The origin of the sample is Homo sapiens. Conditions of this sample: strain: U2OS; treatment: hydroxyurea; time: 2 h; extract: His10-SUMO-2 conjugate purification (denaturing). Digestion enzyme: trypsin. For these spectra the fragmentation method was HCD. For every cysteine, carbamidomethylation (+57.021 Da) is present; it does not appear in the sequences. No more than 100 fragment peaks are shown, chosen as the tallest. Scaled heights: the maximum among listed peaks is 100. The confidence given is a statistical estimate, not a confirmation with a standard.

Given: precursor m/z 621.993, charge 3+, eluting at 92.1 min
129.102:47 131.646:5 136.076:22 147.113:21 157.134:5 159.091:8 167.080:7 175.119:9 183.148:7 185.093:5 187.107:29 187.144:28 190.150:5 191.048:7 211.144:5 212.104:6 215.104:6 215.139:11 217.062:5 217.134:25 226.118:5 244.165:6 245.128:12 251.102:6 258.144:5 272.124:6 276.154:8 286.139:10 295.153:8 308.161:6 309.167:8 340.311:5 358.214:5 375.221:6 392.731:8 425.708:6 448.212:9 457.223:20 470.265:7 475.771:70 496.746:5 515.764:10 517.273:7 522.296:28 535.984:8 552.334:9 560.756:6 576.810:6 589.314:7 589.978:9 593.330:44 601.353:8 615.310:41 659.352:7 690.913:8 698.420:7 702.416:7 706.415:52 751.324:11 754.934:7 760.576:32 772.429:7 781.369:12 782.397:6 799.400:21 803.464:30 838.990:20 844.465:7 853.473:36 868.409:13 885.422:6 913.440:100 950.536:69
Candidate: LSREEPSNPFLAFVEK selected as M+1
Assignment confidence: probable, 90%
Theoretical neutral mass: 1861.9574 Da | Backbone bonds with an ion: 10 of 15 | From protein: Lysine-specific demethylase 3B (KDM3B, Q7LBC6) | Position in protein: 628-643 | Measured neutral mass: 1862.957 Da (M+1 peak) | Order taken from the database: L1-E5, P6-S7
Annotation: 129.102 -> y1-H2O, 147.113 -> y1, 167.080 -> internal PS-H2O, 185.093 -> internal PS, 212.104 -> internal NP, 217.134 -> internal PF-CO, 245.128 -> internal PF, 258.144 -> y2-H2O, 276.154 -> y2, 308.161 -> b5++, 358.214 -> internal PFL, 375.221 -> y3, 448.212 -> b8-H2O++, 457.223 -> b8++, 475.771 -> y8++, 496.746 -> b9-H2O++, 522.296 -> y4, 593.330 -> y5, 615.310 -> b5, 706.415 -> y6, 799.400 -> b7, 853.473 -> y7, 913.440 -> b8, 950.536 -> y8